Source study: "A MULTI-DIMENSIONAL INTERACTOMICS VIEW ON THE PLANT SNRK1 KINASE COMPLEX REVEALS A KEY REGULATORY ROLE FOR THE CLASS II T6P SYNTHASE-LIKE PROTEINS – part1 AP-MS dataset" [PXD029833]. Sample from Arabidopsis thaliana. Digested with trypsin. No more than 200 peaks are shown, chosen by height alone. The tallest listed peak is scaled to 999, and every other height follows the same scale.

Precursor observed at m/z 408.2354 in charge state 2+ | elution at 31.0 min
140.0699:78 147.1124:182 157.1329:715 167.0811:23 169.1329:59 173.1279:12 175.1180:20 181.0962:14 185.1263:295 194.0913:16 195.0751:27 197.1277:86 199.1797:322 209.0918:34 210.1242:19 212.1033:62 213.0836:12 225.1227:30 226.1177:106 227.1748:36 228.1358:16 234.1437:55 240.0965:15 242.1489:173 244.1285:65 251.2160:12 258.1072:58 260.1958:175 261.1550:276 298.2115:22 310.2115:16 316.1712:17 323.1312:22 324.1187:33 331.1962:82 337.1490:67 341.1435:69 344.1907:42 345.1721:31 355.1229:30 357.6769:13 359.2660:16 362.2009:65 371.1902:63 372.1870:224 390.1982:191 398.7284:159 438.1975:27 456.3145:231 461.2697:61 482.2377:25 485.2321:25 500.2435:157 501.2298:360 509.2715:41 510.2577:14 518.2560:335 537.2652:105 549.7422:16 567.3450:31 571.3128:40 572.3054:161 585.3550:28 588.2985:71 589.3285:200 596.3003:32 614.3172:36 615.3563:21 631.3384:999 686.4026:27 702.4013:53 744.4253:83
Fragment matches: 147.1124 (y1 +K), 261.1550 (y2 +N), 390.1982 (y3 +E), 518.2560 (y4 +Q), 631.3384 (y5 +L), 316.1712 (y5++), 744.4253 (y6 +L), 185.1263 (b2 +AL), 298.2115 (b3 +L), 244.1285 (y2-NH3), 372.1870 (y3-H2O), 500.2435 (y4-H2O), 501.2298 (y4-NH3), 614.3172 (y5-NH3), 157.1329 (a2), 199.1797 (int LL-CO), 227.1748 (int LL), 240.0965 (int QE-H2O), 242.1489 (int LQ), 258.1072 (int QE), 371.1902 (int LQE), 485.2321 (int LQEN)
Candidate: ALLQENK
Confidence: 99%
Chemical formula: C35H62N10O12; Monoisotopic mass: 814.4549 Da; Mass error: +1.7 ppm; Share of listed intensity explained: 63%; Cleavages seen: 6 of 6; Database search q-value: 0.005; Observed mass: 814.456 Da; Peptide ends: one end was not made by the enzyme